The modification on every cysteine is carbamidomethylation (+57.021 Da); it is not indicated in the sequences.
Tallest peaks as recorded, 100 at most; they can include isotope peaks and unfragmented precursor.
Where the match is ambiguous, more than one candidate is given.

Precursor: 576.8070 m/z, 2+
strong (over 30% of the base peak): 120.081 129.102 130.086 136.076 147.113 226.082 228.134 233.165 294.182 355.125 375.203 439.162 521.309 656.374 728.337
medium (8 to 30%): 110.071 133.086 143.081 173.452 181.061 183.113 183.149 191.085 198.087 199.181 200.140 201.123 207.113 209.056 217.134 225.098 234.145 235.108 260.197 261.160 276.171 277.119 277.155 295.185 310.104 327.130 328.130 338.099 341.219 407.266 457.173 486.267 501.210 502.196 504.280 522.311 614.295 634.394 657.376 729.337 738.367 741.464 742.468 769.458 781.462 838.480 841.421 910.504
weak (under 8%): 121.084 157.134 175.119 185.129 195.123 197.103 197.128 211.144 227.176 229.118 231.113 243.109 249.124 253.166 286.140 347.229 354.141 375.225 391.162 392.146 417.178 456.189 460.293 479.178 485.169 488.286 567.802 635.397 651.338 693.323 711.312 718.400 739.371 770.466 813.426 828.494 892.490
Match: QNEFINIFK - very high, 99%
Molecular formula: C54H81N13O15
Precursor mass error: +1.7 ppm
Share of listed intensity explained: 50%
Bond coverage: 7 of 8
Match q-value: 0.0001
Protein: RecF/RecN/SMC N-terminal domain protein (HMPREF0397_2082, D5RFU7)
Protein positions: 140-148
Taxon: Fusobacterium nucleatum
Precursor neutral mass: 1151.599 Da
Peak identities: 120.081 (immonium F), 121.084 (immonium F M+1), 129.102 (y1-H2O), 130.086 (y1-NH3), 147.113 (y1), 225.098 (b2-H2O), 226.082 (b2-NH3), 243.109 (b2), 261.160 (y4++), 276.171 (y2-H2O), 277.155 (y2-NH3), 294.182 (y2), 295.185 (y2 M+1), 341.219 (int. INI), 354.141 (b3-H2O), 355.125 (b3-NH3), 375.203 (int. FIN), 391.162 (int. NEF), 407.266 (y3), 488.286 (int. FINI), 501.210 (b4-H2O), 502.196 (b4-NH3), 504.280 (y4-NH3), 521.309 (y4), 522.311 (y4 M+1), 567.802 (precursor-H2O++), 614.295 (b5-H2O), 634.394 (y5), 635.397 (y5 M+1), 728.337 (b6-H2O), 729.337 (b6-H2O M+1), 781.462 (y6), 841.421 (b7-H2O), 892.490 (y7-H2O), 910.504 (y7)

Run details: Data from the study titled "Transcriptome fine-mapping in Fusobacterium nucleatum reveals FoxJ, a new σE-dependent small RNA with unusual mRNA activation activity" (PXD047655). Sample origin: Fusobacterium nucleatum subsp. nucleatum ATCC 23726. Recorded for this sample: strain: ATCC 23726; material: cells; genome: NZ_CP028109.1. Protease for the digest: trypsin. Recorded with HCD fragmentation (instrument: Orbitrap Fusion).